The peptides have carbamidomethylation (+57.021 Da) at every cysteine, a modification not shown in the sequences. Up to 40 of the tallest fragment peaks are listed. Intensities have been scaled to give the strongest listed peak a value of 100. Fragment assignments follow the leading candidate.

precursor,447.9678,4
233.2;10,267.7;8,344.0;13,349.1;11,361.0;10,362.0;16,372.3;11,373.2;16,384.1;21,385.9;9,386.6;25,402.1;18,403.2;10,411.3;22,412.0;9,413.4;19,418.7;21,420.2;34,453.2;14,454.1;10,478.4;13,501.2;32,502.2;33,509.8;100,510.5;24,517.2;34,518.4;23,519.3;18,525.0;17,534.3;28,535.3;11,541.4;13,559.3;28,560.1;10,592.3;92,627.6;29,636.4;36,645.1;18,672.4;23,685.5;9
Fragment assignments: y8 2+ (509.8), y4-NH3 (517.2), y3 (420.2), b5 (501.2), y4 (534.3), y9 2+ (559.3), b7 (672.4), b4 or y3-H2O (402.1), y11 2+ (645.1), y7 2+ (453.2), y4 iso1 (535.3), b13 2+ or y12-H2O 2+ (685.5), y4 2+ (267.7)
Peptide call: SQSVVGNVLEFANSWK with an aluminium ion in place of three protons (+23.958 Da); the site is not settled
Reliability: 40%
Next best: none of these, probability 60%
Precursor neutral mass: 1787.842 Da

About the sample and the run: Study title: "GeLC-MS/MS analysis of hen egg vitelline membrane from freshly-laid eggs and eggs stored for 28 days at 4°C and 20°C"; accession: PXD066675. Derived from Gallus gallus. Experimental condition: strain: Lohmann Tradition laying hens; material: egg vitelline membrane; time: 28 days storage; treatment: storage at 20 °C. Digested with trypsin. Instrument used: LTQ Orbitrap Velos. Fragment masses are of low resolution, good to about 0.5 m/z.